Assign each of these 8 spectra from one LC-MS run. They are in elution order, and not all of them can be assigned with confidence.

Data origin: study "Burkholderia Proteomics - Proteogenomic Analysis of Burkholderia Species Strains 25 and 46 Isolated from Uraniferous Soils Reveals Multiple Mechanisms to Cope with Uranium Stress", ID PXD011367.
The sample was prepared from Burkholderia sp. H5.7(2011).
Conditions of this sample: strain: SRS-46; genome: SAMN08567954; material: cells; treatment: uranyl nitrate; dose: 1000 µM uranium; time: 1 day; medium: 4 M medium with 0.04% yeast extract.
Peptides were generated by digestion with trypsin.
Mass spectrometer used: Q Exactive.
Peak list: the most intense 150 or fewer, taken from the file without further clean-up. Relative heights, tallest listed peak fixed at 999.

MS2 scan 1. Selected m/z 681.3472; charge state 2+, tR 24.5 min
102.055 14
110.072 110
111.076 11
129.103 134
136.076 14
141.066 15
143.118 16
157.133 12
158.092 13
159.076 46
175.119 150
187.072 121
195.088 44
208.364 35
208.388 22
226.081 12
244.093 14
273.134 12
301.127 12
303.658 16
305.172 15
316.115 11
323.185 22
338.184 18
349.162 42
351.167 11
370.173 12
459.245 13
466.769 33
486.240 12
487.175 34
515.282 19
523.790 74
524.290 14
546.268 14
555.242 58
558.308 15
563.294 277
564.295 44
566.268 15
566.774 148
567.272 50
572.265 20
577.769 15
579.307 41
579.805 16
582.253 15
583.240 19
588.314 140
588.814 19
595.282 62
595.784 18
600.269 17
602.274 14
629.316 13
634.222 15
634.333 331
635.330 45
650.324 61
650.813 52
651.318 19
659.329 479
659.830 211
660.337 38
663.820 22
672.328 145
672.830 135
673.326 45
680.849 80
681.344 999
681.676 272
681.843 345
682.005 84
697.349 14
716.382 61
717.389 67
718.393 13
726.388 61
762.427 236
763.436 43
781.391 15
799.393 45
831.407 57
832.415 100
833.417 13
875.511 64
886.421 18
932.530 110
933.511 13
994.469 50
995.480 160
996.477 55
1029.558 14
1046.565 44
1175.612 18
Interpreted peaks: 175.119 y1, 338.184 y2, 563.294 y4, 634.333 y5, 762.427 y6, 875.511 y7, 932.530 y8, 466.769 y8++, 1046.565 y9, 523.790 y9++, 1175.612 y10, 588.314 y10++, 187.072 b2, 316.115 b3, 487.175 b5, 600.269 b6, 799.393 b8, 158.092 y1-NH3, 546.268 y4-NH3, 1029.558 y9-NH3, 515.282 y9-NH3++, 579.307 y10-H2O++, 582.253 b6-H2O, 583.240 b6-NH3, 781.391 b8-H2O, 159.076 a2, 572.265 a6, 672.328 precursor-H2O++, 681.344 precursor++, 226.081 int(EN-H2O), 244.093 int(EN), 102.055 imm. E, 136.076 imm. Y, 524.290 y9++ iso1, 564.295 y4 iso1, 579.805 y10-H2O++ iso1, 588.814 y10++ iso1, 672.830 precursor-H2O++ iso1, 673.326 precursor-H2O++ iso2, 681.843 precursor++ iso1, 763.436 y6 iso1
Best hit: GEENGLKAPQYR (prob. 0.99)

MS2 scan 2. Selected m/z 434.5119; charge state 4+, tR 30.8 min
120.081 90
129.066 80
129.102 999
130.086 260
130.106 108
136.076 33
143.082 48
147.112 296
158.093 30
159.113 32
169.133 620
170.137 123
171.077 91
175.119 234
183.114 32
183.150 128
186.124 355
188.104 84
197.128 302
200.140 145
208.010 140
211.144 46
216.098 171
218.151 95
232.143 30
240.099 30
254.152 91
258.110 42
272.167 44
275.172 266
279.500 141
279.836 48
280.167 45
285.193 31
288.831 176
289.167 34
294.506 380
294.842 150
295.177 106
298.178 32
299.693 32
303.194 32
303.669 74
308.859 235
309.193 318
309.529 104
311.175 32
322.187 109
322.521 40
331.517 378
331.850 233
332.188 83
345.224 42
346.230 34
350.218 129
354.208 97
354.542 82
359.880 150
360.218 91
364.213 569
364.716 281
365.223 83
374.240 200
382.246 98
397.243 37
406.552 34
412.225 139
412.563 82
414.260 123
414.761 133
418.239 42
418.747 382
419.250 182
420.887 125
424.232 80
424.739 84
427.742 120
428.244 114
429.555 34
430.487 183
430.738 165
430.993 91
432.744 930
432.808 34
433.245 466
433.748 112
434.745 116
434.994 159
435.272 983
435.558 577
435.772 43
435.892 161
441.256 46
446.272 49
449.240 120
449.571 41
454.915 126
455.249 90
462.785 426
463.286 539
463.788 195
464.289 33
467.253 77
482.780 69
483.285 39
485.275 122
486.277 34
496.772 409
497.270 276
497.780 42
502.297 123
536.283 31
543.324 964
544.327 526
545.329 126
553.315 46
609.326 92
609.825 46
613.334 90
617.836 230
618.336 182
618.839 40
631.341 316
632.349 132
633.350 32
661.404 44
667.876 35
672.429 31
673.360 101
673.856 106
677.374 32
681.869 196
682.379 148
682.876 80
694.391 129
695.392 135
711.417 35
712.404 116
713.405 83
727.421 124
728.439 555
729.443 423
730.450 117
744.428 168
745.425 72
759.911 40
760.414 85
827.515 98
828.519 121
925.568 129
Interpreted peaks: 175.119 y1, 232.143 y2, 345.224 y3, 446.272 y4, 543.324 y5, 272.167 y5++, 728.439 y7, 827.515 y8, 414.260 y8++, 462.785 y9++, 308.859 y9+++, 216.098 b2, 712.404 b7, 158.093 y1-NH3, 711.417 y7-NH3, 694.391 b7-H2O, 188.104 a2, 544.327 y5 iso1, 545.329 y5 iso2, 713.405 b7 iso1, 729.443 y7 iso1, 730.450 y7 iso2
Best hit: NTAKPISVPVGKPTLGR (prob. 0.99)
Likely co-fragmented peptide: RRLTAEHQIEQVGAK, 4+, precursor 434.75. Ions: 147.112 y1, 218.151 y2, 275.172 y3, 374.240 y4, 502.297 y5, 631.341 y6, 727.421 b6, 744.428 y7

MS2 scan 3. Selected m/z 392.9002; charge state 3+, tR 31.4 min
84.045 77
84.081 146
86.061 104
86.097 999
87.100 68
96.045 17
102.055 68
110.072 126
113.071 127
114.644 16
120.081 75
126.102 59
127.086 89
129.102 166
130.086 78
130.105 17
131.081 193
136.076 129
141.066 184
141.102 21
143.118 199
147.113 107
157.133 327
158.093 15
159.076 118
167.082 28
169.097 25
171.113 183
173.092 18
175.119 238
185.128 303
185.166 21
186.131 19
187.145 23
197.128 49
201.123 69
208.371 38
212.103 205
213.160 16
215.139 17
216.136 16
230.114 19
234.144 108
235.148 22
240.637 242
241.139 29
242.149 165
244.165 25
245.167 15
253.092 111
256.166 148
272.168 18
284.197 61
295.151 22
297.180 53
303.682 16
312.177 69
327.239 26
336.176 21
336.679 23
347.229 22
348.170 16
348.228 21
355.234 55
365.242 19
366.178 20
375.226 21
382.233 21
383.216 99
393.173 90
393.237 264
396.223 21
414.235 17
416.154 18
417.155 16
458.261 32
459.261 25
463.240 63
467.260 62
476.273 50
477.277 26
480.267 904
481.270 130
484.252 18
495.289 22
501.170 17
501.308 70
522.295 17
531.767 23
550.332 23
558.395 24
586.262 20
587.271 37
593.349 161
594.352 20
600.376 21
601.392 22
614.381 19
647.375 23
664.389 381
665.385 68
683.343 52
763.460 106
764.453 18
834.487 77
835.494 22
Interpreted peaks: 175.119 y1, 312.177 y2, 383.216 y3, 480.267 y4, 240.637 y4++, 593.349 y5, 297.180 y5++, 664.389 y6, 763.460 y7, 382.233 y7++, 834.487 y8, 159.076 b2, 230.114 b3, 414.235 b5, 158.093 y1-NH3, 295.151 y2-NH3, 463.240 y4-NH3, 141.066 b2-H2O, 212.103 b3-H2O, 396.223 b5-H2O, 495.289 b6-H2O, 131.081 a2, 141.102 int(PA-CO), 143.118 int(AV-CO), 157.133 int(AL-CO), 169.097 int(PA), 171.113 int(AV), 173.092 int(TA), 185.128 int(AL), 242.149 int(AVA), 256.166 int(ALA), 284.197 int(LAV), 355.234 int(ALAV), 86.097 imm. L/I, 110.072 imm. H, 87.100 imm. L/I iso1, 186.131 int(AL) iso1, 241.139 y4++ iso1, 481.270 y4 iso1, 594.352 y5 iso1, 835.494 y8 iso1
Best hit: GTALAVALPAHR (prob. 0.99)
Likely co-fragmented peptide: LDHYGIELSK, 3+, precursor 392.21. Ions: 147.113 y1, 234.144 y2, 347.229 y3, 366.178 b3, 476.273 y4, 586.262 b5

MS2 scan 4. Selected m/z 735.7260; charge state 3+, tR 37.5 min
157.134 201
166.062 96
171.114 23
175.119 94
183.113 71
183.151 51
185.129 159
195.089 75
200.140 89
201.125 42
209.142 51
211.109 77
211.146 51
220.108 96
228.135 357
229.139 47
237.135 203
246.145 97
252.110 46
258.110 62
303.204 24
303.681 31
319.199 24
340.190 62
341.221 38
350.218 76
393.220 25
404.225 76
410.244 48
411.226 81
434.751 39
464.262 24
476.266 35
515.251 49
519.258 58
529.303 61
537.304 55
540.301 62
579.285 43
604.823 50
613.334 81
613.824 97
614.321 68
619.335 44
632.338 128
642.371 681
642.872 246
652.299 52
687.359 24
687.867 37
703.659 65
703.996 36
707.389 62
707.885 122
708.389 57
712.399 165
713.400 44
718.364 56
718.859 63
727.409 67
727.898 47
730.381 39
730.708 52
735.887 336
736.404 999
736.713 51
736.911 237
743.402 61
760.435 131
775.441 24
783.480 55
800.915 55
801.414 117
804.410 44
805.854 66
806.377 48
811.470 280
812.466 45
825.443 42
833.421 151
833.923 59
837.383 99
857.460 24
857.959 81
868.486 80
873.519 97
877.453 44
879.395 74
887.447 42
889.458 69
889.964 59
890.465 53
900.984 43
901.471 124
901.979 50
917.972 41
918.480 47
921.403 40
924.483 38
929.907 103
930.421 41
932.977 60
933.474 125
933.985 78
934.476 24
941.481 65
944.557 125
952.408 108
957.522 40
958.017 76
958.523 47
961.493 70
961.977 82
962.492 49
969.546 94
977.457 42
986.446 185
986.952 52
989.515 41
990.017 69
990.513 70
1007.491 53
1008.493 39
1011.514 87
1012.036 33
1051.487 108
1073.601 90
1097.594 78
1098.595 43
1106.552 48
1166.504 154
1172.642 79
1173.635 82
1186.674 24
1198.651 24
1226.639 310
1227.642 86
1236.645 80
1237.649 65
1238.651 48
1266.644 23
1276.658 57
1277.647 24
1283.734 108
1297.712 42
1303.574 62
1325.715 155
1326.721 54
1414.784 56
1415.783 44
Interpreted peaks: 303.204 y3, 529.303 y5, 1236.645 y11, 687.359 y12++, 804.410 y14++, 889.458 y16++, 932.977 y17++, 989.515 y18++, 228.135 b2, 341.221 b3, 877.453 y8-CH4SO, 1172.642 y11-CH4SO, 857.460 y16-CH4SO++, 957.522 y18-CH4SO++, 211.109 b2-NH3, 410.244 b4-H2O, 411.226 b4-NH3, 727.409 b7-H2O, 200.140 a2, 229.139 b2 iso1, 889.964 y16++ iso1, 890.465 y16++ iso2, 933.474 y17++ iso1, 958.017 y18-CH4SO++ iso1, 958.523 y18-CH4SO++ iso2, 990.017 y18++ iso1, 990.513 y18++ iso2, 1237.649 y11 iso1, 1238.651 y11 iso2
Best hit: LNLSLGFSHPVVHQM[+15.9949]PEGVK (prob. 0.90)
Likely co-fragmented peptide: GHGLVADDAVDFVR, 2+, precursor 735.87. Ions: 175.119 y1, 195.089 b2, 252.110 b3, 464.262 b5, 1106.552 y10, 1276.658 y12

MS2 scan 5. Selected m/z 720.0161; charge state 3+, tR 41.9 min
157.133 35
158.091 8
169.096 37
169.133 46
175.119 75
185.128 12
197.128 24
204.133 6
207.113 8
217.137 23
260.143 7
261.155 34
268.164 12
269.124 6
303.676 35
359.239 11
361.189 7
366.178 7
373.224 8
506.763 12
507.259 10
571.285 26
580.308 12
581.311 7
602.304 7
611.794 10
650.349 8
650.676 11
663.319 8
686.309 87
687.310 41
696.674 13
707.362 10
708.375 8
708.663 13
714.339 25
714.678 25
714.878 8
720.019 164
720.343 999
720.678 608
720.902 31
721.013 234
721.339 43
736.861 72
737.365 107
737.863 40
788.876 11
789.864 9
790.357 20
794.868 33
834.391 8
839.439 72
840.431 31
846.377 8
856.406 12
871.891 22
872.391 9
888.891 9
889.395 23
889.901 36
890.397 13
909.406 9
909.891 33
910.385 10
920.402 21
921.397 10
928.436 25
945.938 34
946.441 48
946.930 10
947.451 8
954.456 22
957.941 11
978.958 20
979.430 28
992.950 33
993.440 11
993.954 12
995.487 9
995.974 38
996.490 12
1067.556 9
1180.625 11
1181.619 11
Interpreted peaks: 175.119 y1, 580.308 y4, 856.406 y6, 506.763 y7++, 663.319 y10++, 736.861 y11++, 909.406 y14++, 185.128 b2, 571.285 b5, 686.309 b6, 920.402 b8, 789.864 b13++, 158.091 y1-NH3, 995.487 y7-NH3, 978.958 y15-NH3++, 157.133 a2, 714.339 precursor-NH3+++, 581.311 y4 iso1, 687.310 b6 iso1, 714.678 precursor-NH3+++ iso1, 737.365 y11++ iso1, 737.863 y11++ iso2, 921.397 b8 iso1
Best hit: ALRDDDFSPERFEYIER (prob. 0.99)

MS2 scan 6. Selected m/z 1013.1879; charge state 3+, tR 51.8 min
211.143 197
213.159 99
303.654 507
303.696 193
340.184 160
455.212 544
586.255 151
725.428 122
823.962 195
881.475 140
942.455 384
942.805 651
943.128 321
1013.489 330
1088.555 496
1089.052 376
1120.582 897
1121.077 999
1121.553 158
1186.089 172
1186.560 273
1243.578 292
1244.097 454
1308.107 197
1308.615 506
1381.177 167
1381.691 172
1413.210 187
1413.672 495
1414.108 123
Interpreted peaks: 725.428 y7, 823.962 y16++, 881.475 y17++, 1120.582 y21++, 1186.089 y22++, 1308.107 y24++, 1413.210 y26++, 213.159 b2, 340.184 int(PIE), 455.212 int(PIED), 586.255 int(PIEDM), 1121.077 y21++ iso1, 1308.615 y24++ iso1
Best hit: IVPIEDMPYM[+15.9949]ADGRPADVVLNPLGVPSR (prob. 0.55)

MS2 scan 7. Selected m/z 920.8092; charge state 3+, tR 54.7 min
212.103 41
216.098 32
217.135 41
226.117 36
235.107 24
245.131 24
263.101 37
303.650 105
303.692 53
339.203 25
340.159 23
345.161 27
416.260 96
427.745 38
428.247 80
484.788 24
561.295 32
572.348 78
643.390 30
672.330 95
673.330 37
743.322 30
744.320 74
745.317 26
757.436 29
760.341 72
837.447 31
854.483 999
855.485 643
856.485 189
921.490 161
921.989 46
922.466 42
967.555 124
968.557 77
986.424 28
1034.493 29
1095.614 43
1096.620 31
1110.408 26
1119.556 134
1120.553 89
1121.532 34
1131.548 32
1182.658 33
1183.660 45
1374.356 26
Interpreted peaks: 416.260 y4, 572.348 y6, 643.390 y7, 757.436 y8, 854.483 y9, 427.745 y9++, 967.555 y10, 1095.614 y11, 1182.658 y12, 245.131 b2, 760.341 b7, 837.447 y9-NH3, 743.322 b7-NH3, 217.135 a2, 212.103 int(NP), 216.098 int(SQ), 226.117 int(PQ), 235.107 int(FS), 263.101 int(FD), 339.203 int(PQL), 340.159 int(NPQ), 345.161 int(MNV), 672.330 int(PQLAFD), 673.330 int(PQLAFD) iso1, 855.485 y9 iso1, 856.485 y9 iso2, 968.557 y10 iso1, 1096.620 y11 iso1, 1183.660 y12 iso1
Best hit: IMMNVGNPQLAFDFSQLPNAGVGLAR (prob. 0.90)

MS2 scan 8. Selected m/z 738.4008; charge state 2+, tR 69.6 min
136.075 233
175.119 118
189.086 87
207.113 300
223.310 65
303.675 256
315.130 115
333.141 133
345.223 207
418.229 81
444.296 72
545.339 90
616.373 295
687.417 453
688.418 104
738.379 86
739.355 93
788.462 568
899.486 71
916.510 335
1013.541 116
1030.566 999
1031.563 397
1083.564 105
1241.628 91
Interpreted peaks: 175.119 y1, 345.223 y3, 444.296 y4, 545.339 y5, 616.373 y6, 687.417 y7, 788.462 y8, 916.510 y9, 1030.566 y10, 189.086 b2, 333.141 b4, 899.486 y9-NH3, 1013.541 y10-NH3, 315.130 b4-H2O, 688.418 y7 iso1, 1031.563 y10 iso1
Best hit: TSSGINQTAATVGLR (prob. 0.90)